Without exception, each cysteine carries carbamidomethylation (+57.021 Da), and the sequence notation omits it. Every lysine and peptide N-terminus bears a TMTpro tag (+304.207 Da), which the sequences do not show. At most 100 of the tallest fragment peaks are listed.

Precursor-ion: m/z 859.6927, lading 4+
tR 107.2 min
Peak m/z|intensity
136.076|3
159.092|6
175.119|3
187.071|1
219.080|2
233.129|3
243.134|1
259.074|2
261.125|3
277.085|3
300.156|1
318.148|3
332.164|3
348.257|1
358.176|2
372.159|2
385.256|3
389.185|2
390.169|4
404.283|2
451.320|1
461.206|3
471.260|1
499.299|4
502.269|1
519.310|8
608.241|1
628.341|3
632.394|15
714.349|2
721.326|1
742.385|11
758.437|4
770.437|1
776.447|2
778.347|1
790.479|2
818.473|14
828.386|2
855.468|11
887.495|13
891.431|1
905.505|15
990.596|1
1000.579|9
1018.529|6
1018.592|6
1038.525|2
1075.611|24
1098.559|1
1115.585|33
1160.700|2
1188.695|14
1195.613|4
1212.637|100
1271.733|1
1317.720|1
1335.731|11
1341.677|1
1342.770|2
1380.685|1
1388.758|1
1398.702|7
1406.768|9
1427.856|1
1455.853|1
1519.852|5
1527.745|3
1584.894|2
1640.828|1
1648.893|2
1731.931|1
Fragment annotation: 175.12 -> y1 | 385.26 -> y3 | 499.30 -> y4 | 628.34 -> y5 | 742.39 -> y6 | 855.47 -> y7 | 1018.53 -> y8 | 1115.59 -> y9 | 1212.64 -> y10 | 1341.68 -> y11 | 1398.70 -> y12 | 1527.75 -> y13 | 1640.83 -> y14 | 404.28 -> b1 | 519.31 -> b2 | 632.39 -> b3 | 818.47 -> b4 | 905.51 -> b5 | 1018.59 -> b6 | 1075.61 -> b7 | 1188.70 -> b8 | 1335.73 -> b9 | 1406.77 -> b10 | 1519.85 -> b11 | 1648.89 -> b12 | 1098.56 -> y9-NH3 | 1195.61 -> y10-NH3 | 1380.69 -> y12-H2O | 887.50 -> b5-H2O | 1000.58 -> b6-H2O | 1271.73 -> b9-CH4SO | 1317.72 -> b9-H2O | 1342.77 -> b10-CH4SO | 1388.76 -> b10-H2O | 1455.85 -> b11-CH4SO | 1584.89 -> b12-CH4SO | 1731.93 -> b13-CH4SO | 790.48 -> a4 | 990.60 -> a6 | 1160.70 -> a8 | 187.07 -> int(EG) | 219.08 -> int(M(ox)A) | 243.13 -> int(IE) | 259.07 -> int(EM(ox)-H2O) | 261.13 -> int(IM(ox)) | 277.09 -> int(EM(ox)) | 300.16 -> int(IEG) | 318.15 -> int(GIM(ox)) | 332.16 -> int(IM(ox)A) | 358.18 -> int(PPY) | 372.16 -> int(IEM(ox)-H2O) | 389.19 -> int(GIM(ox)A) | 390.17 -> int(IEM(ox)) | 461.21 -> int(M(ox)AIE) | 471.26 -> int(PPYL) | 714.35 -> int(PPYLNE) | 136.08 -> immonium Y | 159.09 -> immonium W
Putative peptide: VDIWSLGIM(ox)AIEM(ox)IEGEPPYLNENPLR (almost certain)
PTMs: oxidation on M9 and oxidation on M13 | Precursor error: -0.3 ppm | Explained intensity: 94% | Cleavages seen: 25 of 26 | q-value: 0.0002 | Taxon: Rattus norvegicus | Measured neutral mass: 3434.742 Da | Order taken from the database: P25-L26

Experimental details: The origin of the sample is Rattus norvegicus. Conditions of this sample: material: hippocampus; time: aged (70 weeks old at start); tmt mix: ethanol gavage and water gavage rats; fraction: 6. Enzyme: trypsin. Mass spectrometer used: Q Exactive HF.